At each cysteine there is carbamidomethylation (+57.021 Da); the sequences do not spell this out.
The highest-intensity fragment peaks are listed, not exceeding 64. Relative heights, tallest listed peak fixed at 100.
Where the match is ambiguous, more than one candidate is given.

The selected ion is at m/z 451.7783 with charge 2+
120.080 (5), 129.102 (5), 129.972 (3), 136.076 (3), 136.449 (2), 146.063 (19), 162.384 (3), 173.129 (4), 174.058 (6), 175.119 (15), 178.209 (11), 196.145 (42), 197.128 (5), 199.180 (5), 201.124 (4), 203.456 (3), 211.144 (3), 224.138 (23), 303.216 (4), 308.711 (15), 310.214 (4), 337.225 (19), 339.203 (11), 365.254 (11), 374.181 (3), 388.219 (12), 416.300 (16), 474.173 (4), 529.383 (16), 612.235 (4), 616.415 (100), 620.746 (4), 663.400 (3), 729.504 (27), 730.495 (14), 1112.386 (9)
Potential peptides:
- [Acetyl]-MISILKR, strong, 90%
- [Acetyl]-MLSILKR, very weak, 5%
- [Acetyl]-MISLLKR, very weak, 5%
These differ only by I and L, which have the same mass.
Modified residues: acetylation on the N-terminus | Precursor error: +0.2 ppm | Intensity explained: 55% | Bonds covered: 6 of 6 | Residues whose order the peaks leave open: none
Fragment assignments, assuming the first: {"a1": 146.063, "internal IS-CO": 173.129, "b1": 174.058, "y1": 175.119, "internal IS": 201.124, "y2": 303.216, "y5^2": 308.711, "y6^2": 365.254, "b3": 374.181, "y3": 416.300, "y4": 529.383, "y5": 616.415, "y6": 729.504}

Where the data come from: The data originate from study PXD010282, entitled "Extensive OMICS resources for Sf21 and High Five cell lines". Organisms in this study: Spodoptera frugiperda and Trichoplusia ni. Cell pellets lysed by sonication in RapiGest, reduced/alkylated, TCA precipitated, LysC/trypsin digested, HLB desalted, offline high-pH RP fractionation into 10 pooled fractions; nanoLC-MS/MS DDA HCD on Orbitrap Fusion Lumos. Conditions of this sample: strain: High Five; material: cells; extract: tryptic peptides, high pH reversed-phase prefractionated; method: MaxQuant Andromeda peak list, HCD FTMS. Enzyme used for proteolysis: trypsin. Peaks come from MaxQuant's processed lists, in which most multiply charged fragments are given as 1+.